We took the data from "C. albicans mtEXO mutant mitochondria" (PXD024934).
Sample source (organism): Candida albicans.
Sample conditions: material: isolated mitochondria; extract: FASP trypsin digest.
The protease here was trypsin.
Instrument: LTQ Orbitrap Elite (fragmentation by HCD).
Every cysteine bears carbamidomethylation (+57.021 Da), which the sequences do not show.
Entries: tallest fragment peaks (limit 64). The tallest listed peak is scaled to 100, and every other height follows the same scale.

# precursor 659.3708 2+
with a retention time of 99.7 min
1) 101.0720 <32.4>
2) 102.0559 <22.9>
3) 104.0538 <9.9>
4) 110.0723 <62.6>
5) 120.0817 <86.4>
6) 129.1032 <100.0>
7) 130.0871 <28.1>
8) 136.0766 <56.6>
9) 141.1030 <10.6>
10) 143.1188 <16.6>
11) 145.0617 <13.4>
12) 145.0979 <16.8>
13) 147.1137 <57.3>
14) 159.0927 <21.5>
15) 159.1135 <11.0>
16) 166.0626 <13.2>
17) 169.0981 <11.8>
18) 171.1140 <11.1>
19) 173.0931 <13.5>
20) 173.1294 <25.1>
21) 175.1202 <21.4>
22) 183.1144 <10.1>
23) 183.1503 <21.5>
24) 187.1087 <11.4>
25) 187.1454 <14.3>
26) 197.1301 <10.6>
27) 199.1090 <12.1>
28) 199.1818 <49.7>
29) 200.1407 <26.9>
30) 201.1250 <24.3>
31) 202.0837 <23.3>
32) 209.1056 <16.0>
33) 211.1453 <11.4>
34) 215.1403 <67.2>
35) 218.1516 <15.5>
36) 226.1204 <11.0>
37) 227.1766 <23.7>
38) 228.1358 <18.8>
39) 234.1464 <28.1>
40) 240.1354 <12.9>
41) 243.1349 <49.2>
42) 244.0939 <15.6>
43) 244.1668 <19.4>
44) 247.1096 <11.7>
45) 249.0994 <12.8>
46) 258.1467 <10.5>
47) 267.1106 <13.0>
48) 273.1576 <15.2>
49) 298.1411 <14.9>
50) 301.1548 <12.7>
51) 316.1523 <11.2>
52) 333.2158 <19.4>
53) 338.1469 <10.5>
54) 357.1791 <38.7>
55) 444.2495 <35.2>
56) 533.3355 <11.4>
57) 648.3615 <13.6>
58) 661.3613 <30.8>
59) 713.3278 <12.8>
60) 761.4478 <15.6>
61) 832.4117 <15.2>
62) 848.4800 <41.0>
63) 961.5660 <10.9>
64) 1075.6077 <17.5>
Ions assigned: 129.1032 (y1-H2O), 215.1403 (a2), 147.1137 (y1), 243.1349 (b2), 848.4800 (y8), 357.1791 (b3), 234.1464 (y2), 130.0871 (y1-NH3), 102.0559 (immonium E), 333.2158 (y3), 1075.6077 (y10), 761.4478 (y7), 298.1411 (int(SLD-H2O)), 648.3615 (y6), 533.3355 (y5), 316.1523 (int(SLD)), 961.5660 (y9)
First choice: LENLSLDSIVSK, probability 99%
Modifications: none; Calculated monoisotopic mass: 1316.7187 Da; Error: +6.3 ppm; Intensity explained: 36%; Backbone bonds with an ion: 9 of 11; Protein match: Sulfite reductase [NADPH] subunit beta (ECM17, A0A1D8PHL8); Residues: 176-187; Protein's organism: Candida albicans; Order taken from the database: L1-E2, S8-I9